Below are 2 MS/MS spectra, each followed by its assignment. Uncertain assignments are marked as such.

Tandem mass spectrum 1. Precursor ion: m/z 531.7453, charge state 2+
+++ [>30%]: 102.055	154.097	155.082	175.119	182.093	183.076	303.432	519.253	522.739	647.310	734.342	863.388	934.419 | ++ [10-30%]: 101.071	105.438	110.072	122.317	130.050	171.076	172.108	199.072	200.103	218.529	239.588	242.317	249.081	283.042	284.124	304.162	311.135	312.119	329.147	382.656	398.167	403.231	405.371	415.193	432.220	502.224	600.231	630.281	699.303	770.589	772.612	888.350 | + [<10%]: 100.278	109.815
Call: QAESQSQER 99%
Peak annotations:
101.071: a1
102.055: E immonium
172.108: a2
175.119: y1
182.093: b2-H2O
183.076: b2-NH3
200.103: b2
304.162: y2
311.135: b3-H2O
312.119: b3-NH3
329.147: b3
398.167: b4-H2O
415.193: y3-NH3
432.220: y3
502.224: y4-NH3
519.253: y4
522.739: precursor-H2O(2+)
630.281: y5-NH3
647.310: y5
734.342: y6
863.388: y7
934.419: y8

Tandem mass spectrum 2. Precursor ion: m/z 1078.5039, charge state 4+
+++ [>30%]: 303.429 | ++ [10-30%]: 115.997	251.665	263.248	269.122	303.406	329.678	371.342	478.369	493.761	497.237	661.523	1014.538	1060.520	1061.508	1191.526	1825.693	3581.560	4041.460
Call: no peptide assigned

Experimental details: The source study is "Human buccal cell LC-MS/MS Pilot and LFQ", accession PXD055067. Organism of origin: Homo sapiens. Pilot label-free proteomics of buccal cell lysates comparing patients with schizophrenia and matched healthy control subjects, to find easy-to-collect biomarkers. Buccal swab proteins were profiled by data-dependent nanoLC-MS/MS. The protein sample was treated with trypsin for digestion. MS2 spectra: HCD, acquired on Q Exactive HF-X.